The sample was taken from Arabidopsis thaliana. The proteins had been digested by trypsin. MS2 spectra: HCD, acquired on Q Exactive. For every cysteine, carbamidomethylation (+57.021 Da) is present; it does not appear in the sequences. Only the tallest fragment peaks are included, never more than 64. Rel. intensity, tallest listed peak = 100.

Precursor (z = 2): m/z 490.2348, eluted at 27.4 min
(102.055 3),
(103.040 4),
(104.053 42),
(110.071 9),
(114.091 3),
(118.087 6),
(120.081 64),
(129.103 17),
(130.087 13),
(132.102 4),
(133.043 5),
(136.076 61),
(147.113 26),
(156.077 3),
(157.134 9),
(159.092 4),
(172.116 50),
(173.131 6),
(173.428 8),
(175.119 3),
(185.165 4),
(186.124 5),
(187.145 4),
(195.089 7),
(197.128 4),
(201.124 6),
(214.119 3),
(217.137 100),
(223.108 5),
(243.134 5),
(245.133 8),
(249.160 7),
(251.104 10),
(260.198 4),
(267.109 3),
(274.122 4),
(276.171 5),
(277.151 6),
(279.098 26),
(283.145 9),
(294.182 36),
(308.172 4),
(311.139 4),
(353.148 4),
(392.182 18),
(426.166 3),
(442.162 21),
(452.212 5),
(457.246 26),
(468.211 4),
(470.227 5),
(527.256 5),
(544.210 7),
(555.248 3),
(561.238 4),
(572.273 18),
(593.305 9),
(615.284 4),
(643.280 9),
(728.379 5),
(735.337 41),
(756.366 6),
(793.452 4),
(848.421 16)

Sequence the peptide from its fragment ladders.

Since the precursor at m/z 490.2348 has charge 2+, its neutral mass is 978.455 Da.

y ions read from the C-terminal end; the starting point is water plus a proton (19.018):
y1 147.113: +128.095 = K
y2 294.182: +147.069 = F
y3 457.246: +163.064 = Y
y4 572.273: +115.027 = D
y5 735.337: +163.064 = Y
y6 848.421: +113.084 = L/I
Gap between the last y ion and the whole peptide (MH+): 131.04 = M

Match = MLYDYFK, mass (calc.) = 978.452 Da. Telling L from I takes more than these masses.

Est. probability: 99%
Interpreted peaks: 147.113 (y1+), 294.182 (y2+), 457.246 (y3+), 572.273 (y4+), 735.337 (y5+), 848.421 (y6+), 245.133 (b2+), 129.103 (y1-H2O+), 130.087 (y1-NH3+), 276.171 (y2-H2O+), 555.248 (y4-NH3+), 217.137 (a2+), 251.104 (YD-CO internal), 279.098 (YD internal), 283.145 (YF-CO internal), 311.139 (YF internal), 392.182 (LYD internal), 426.166 (DYF internal), 442.162 (YDY internal), 104.053 (imm(M)), 120.081 (imm(F)), 136.076 (imm(Y))